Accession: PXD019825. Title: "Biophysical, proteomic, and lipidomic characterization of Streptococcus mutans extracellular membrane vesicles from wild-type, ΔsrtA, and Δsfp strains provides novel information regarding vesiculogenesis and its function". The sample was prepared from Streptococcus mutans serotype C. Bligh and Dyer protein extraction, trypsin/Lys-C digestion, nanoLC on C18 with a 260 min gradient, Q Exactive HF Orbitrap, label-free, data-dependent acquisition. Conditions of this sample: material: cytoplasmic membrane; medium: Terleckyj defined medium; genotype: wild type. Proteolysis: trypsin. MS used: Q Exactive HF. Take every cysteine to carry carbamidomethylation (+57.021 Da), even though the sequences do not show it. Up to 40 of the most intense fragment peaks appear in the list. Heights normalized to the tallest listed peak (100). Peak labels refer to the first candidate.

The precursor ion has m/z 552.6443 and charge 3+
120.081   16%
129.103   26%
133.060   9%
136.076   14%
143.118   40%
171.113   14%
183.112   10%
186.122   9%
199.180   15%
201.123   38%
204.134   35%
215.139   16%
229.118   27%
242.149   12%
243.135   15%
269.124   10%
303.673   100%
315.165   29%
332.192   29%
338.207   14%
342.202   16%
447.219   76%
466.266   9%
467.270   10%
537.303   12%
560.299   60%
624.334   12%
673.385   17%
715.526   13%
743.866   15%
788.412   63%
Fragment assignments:
204.134: y2
332.192: y3
447.219: y4
560.299: y5
673.385: y6
788.412: y7
243.135: b2
129.103: y1-H2O
186.122: y2-H2O
315.165: y3-NH3
338.207: b3-H2O
466.266: b4-H2O
537.303: b5-H2O
624.334: b6-H2O
215.139: a2
183.112: int(SL-H2O)
201.123: int(SL)
229.118: int(LD)
242.149: int(IQ)
342.202: int(LLD)
Leading candidate: ELIQASLLDLIDQGK
Est. probability: 99%
Modified residues: none
Monoisotopic mass: 1654.9142 Da
Error: -1.9 ppm
Bond coverage: 7 of 14
Observed mass: 1654.911 Da
Residues whose order the peaks leave open: E1-L2, I3-L8, G14-K15